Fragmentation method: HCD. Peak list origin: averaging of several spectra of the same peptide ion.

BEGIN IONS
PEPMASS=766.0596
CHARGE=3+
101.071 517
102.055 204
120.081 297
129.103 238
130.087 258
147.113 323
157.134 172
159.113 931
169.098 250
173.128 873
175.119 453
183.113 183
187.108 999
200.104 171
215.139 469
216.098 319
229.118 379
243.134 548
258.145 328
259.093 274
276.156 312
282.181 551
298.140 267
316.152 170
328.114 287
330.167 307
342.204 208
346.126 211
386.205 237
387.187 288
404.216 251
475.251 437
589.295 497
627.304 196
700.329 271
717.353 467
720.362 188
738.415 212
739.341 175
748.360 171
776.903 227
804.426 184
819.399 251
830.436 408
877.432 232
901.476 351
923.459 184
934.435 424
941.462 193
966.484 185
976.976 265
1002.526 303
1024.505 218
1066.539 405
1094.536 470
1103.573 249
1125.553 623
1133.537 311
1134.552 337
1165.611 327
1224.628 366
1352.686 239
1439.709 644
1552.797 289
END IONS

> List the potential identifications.
- VSLEESVLSQVTTAIQNAQEK plus a sodium ion in place of a proton (+21.982 Da), site not determined (confidence 0.99)

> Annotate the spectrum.
b2 = 187.108 | a2 = 159.113 | y13 = 1439.709 | y10 = 1125.553 | b3-H2O = 282.181 | immonium Q = 101.071 | y11 = 1224.628 | y1 = 147.113 | internal SLE = 330.167 | y14 = 1552.797 | internal EES-H2O = 328.114 | y2 = 298.140 | y1-NH3 = 130.087 | b2-H2O = 169.098 | y12 = 1352.686 | y1-H2O = 129.103 | y14²⁺ = 776.903 | y9 = 1024.505 | internal EES = 346.126 | immonium E = 102.055 | b6-H2O = 627.304 | y13²⁺ = 720.362 | y8 = 923.459 | y6 = 739.341 | internal ESV = 316.152

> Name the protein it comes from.
Flagellar hook-associated protein 3 (flgL, P29744), residues 73 to 93.